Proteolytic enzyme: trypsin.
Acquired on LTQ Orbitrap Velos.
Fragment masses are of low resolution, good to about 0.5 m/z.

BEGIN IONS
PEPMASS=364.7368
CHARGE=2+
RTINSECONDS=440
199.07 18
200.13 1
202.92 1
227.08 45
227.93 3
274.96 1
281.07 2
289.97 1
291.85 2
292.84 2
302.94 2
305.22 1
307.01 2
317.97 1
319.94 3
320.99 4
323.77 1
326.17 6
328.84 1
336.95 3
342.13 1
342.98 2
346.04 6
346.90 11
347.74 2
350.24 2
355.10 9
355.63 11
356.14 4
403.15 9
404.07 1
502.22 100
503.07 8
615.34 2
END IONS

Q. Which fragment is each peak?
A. 502.22 (y5); 227.08 (b2); 199.07 (a2); 355.63 (prec-18(2+)); 403.15 (y4); 503.07 (y5 iso1); 346.04 (y3); 326.17 (b3); 615.34 (y6); 404.07 (y4 iso1)

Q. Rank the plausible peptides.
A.
1) ILVGQAK (probable)